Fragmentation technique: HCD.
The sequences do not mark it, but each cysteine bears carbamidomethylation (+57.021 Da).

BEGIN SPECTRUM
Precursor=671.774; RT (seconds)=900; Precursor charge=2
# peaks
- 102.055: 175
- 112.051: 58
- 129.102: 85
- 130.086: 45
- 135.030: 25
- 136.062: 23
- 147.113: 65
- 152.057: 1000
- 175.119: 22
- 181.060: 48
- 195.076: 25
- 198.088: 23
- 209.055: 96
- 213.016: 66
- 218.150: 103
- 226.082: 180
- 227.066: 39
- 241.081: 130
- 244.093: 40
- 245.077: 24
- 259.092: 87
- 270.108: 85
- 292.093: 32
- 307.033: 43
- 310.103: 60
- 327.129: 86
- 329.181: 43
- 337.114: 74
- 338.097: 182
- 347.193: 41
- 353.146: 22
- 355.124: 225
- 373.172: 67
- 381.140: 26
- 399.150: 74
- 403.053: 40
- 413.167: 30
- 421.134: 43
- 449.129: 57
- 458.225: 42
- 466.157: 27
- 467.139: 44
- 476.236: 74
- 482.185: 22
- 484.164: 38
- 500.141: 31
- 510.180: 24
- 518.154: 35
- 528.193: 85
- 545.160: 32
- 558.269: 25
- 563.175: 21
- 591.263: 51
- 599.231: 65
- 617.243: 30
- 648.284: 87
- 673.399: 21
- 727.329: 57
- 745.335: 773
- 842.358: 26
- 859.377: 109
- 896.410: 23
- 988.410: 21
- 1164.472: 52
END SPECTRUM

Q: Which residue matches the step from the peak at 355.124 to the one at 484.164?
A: They sit 129.040 apart, and that matches glutamate (E) (residue mass 129.043).

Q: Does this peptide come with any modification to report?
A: Yes; cyclisation to pyroglutamate on the N-terminus.

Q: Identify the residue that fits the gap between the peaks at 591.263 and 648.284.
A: The two peaks differ by 57.021; this matches glycine (G), residue mass 57.021.

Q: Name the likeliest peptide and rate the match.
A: (pyro)-QNEENPGDEEAK
Reliability: 99%
Runners-up: -

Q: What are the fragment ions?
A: 102.055 = E immonium | 129.102 = y1-H2O | 130.086 = y1-NH3 | 147.113 = y1 | 198.088 = a2 | 209.055 = b2-NH3 | 218.150 = y2 | 226.082 = b2 | 227.066 = internal DE-H2O | 241.081 = internal EE-H2O | 244.093 = internal NE | 245.077 = internal DE | 259.092 = internal EE | 270.108 = internal PGD | 327.129 = a3 | 329.181 = y3-H2O | 337.114 = b3-H2O | 338.097 = b3-NH3 | 347.193 = y3 | 355.124 = b3 | 373.172 = y7 2+ | 399.150 = internal PGDE | 458.225 = y4-H2O | 466.157 = b4-H2O | 467.139 = b4-NH3 | 476.236 = y4 | 484.164 = b4 | 528.193 = internal PGDEE | 591.263 = y5 | 599.231 = internal PGDEEA | 648.284 = y6 | 727.329 = y7-H2O | 745.335 = y7 | 842.358 = y8-NH3 | 859.377 = y8 | 988.410 = y9

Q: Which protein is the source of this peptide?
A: Transcriptional regulator ATRX (ATRX, P46100), residues 1306 to 1317.